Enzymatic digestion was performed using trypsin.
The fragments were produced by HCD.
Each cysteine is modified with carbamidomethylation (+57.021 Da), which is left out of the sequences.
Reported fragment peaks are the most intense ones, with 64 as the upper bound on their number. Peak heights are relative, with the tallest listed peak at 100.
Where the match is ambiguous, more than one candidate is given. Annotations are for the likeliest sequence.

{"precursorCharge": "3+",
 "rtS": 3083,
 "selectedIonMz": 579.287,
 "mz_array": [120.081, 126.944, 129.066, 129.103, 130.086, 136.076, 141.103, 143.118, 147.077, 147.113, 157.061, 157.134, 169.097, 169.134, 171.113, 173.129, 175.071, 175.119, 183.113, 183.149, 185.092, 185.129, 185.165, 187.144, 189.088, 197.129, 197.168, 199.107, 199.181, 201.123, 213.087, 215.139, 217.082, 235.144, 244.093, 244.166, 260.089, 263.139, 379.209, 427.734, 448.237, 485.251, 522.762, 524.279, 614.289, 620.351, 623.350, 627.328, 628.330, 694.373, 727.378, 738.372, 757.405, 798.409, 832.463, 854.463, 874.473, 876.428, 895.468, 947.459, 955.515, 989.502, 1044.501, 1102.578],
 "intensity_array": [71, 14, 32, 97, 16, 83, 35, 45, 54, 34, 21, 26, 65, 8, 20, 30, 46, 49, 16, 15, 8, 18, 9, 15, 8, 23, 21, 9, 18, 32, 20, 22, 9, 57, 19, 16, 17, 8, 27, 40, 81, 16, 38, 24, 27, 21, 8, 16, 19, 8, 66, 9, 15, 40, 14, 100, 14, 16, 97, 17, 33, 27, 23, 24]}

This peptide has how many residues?
Residue count: 16.

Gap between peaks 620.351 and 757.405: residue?
It works out to 137.054, which fits histidine (H) (residue mass 137.059).

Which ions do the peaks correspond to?
175.119 = y1+ +R; 620.351 = y5+; 757.405 = y6+ +H; 379.209 = y6++; 854.463 = y7+ +P; 427.734 = y7++; 955.515 = y8+ +T; 1102.578 = y9+ +F; 175.071 = b2+ +SS; 157.061 = b2-H2O+; 244.093 = b3-H2O+; 147.077 = a2+; 260.089 = internal-SGD; 120.081 = imm F

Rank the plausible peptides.
SSSSGDLFTPHQAFVR
ID confidence: confident, 99%

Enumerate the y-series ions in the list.
y1, y5, y6, y7, y8 and y9.